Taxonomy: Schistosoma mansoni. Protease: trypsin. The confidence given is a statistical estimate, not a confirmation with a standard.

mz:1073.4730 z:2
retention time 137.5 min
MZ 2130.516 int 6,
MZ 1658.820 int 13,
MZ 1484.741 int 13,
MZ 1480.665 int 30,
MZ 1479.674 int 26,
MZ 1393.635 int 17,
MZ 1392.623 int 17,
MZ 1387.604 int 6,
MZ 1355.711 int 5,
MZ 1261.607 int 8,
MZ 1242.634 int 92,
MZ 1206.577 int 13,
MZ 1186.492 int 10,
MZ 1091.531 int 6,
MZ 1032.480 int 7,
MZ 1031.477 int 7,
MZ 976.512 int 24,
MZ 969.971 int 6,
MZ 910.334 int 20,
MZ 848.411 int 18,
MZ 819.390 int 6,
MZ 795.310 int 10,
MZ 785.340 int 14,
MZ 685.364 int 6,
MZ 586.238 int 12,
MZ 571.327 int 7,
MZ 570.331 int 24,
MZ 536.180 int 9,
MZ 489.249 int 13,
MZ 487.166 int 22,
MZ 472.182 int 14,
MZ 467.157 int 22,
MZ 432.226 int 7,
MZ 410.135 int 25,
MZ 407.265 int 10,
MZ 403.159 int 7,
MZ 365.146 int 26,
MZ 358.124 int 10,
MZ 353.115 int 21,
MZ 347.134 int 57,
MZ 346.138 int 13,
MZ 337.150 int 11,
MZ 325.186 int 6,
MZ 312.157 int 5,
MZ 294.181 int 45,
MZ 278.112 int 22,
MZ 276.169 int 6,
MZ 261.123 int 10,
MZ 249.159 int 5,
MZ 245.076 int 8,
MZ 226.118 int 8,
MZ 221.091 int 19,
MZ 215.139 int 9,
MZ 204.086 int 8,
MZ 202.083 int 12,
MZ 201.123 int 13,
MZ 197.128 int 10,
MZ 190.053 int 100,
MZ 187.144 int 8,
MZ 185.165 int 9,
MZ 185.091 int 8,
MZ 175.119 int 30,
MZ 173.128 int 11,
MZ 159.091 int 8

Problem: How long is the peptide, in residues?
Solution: Residue count: 18.

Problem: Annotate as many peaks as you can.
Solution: 294.181: y2 +FK, 407.265: y3 +L, 570.331: y4 +Y, 685.364: y5 +D, 848.411: y6 +Y, 976.512: y7 +K, 1091.531: y8 +D, 1206.577: y9 +D, 1392.623: y11 +GE, 1479.674: y12 +S, 190.053: b1 +[Acetyl]-M[Oxidation], 353.115: b2 +Y, 410.135: b3 +G, 467.157: b4 +G, 276.169: y2-18, 346.138: b3-64, 403.159: b4-64, 536.180: b5-18, 202.083: int. GGS, 278.112: int. YGG, 365.146: int. YGGS, 1393.635: y11 isotope

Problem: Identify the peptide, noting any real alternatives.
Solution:
- [Acetyl]-M[Oxidation]YGGSISGEDDKYDYLFK 99%

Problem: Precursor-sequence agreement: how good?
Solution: The m/z calculates to 1073.4697, so the error is +3.1 ppm.

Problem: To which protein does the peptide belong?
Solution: Ras-related protein Rab-25 (A0AA82N7T2), residues 1 to 18.